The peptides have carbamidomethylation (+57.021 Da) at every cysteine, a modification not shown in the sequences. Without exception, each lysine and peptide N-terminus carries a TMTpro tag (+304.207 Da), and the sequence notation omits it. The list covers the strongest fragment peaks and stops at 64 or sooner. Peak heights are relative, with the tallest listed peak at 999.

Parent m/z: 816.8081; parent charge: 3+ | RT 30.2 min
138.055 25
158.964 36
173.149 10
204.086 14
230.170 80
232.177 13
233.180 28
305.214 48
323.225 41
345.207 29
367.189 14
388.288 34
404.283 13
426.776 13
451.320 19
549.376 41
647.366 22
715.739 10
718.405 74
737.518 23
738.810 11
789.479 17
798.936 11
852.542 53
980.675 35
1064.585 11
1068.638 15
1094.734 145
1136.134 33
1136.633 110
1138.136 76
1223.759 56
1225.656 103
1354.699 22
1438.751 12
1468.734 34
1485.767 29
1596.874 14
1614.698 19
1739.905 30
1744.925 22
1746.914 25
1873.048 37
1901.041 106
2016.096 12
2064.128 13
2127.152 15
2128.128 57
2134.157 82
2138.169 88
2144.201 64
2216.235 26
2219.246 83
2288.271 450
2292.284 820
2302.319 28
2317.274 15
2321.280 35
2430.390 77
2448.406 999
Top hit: KN(+0.98)EEDENKPK [fairly high, 85%]; or other [very low, 15%]
PTMs: deamidation on N2
Elemental formula: C82[13C]28H182N18[15N]8O34
Error: +0.4 ppm
Bonds covered: 7 of 9
Source protein: SBF1/SBF2 domain-containing protein (6430548M08Rikl, A6IZL7)
Protein positions: 255-264
Residues whose order the peaks leave open: E3-D5
Annotated peaks: 451.320 = y1 | 980.675 = y3 | 1223.759 = y5 | 1596.874 = y8 | 798.936 = y8²⁺ | 737.518 = b1 | 852.542 = b2 | 426.776 = b2²⁺ | 1225.656 = b5 | 1354.699 = b6 | 1468.734 = b7 | 1901.041 = b8 | 1873.048 = a8 | 2448.406 = precursor | 305.214 = cleaved tag

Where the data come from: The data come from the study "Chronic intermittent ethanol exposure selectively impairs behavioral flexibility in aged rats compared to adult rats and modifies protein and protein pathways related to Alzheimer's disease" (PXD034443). Derived from Rattus norvegicus. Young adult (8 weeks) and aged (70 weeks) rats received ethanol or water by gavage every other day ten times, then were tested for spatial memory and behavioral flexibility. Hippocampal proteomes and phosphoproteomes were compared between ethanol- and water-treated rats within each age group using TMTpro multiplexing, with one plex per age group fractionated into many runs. Sample details: material: hippocampus; time: young adult (8 weeks old at start); tmt mix: ethanol gavage and water gavage rats; fraction: 24. The digest was prepared with trypsin. Spectrometer: Q Exactive HF.